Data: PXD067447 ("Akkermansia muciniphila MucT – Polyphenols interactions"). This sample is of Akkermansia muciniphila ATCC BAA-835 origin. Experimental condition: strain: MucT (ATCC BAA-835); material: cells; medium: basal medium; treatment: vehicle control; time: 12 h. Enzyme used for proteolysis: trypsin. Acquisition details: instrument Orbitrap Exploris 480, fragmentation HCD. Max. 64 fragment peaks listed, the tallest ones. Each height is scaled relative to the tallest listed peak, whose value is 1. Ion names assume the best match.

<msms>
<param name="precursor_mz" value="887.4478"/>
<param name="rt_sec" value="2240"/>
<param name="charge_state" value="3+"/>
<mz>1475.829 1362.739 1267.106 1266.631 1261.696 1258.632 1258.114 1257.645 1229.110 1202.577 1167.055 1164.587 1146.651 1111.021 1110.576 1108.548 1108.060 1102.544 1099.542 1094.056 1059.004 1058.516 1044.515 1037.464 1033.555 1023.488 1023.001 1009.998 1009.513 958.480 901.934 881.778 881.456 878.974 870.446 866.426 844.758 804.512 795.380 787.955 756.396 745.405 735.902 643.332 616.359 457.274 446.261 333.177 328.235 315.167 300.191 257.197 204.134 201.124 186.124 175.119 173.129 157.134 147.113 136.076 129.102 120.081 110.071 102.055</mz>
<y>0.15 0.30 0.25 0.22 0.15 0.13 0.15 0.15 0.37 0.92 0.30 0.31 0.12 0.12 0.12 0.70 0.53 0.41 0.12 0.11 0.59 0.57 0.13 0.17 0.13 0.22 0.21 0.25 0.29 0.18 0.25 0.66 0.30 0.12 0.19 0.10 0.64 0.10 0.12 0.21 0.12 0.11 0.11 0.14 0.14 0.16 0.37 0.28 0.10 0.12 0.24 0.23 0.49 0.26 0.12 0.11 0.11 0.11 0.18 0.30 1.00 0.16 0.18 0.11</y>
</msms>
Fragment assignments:
m/z 102.055: Imm-E
m/z 129.102: b2++
m/z 147.113: y1
m/z 186.124: y2-H2O
m/z 204.134: y2
m/z 257.197: b2
m/z 315.167: y3-H2O
m/z 328.235: b3
m/z 333.177: y3
m/z 446.261: y4
m/z 457.274: b4
m/z 616.359: y6
m/z 643.332: b6
m/z 735.902: y15++
m/z 745.405: y7
m/z 795.380: b15++
m/z 844.758: y25+++
m/z 866.426: b17++
m/z 881.456: parent-H2O+++
m/z 881.778: parent-NH3+++
m/z 901.934: b18++
m/z 958.480: b19++
m/z 1009.513: y20++
m/z 1023.001: b20++
m/z 1058.516: b21++
m/z 1099.542: b22-NH3++
m/z 1102.544: y22++
m/z 1108.060: b22++
m/z 1164.587: b23++
m/z 1167.055: y23++
m/z 1202.577: y24++
m/z 1229.110: b24++
m/z 1257.645: y13
m/z 1258.114: y25-NH3++
m/z 1266.631: y25++
Shortlist:
1. KKAEGEGMEMVGRGEAAAIEAVLEGK, 90%
Intensity explained: 64% | Cleavages seen: 17 of 25 | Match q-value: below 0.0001 | Organism: Akkermansia muciniphila | Measured neutral mass: 2659.322 Da
Apparently also in the isolation window: TVVITDINDFRLGLAK (2+), giving b2 201.124, b3 300.191, y7 804.512, y11 1261.696, y12 1362.739, y13 1475.829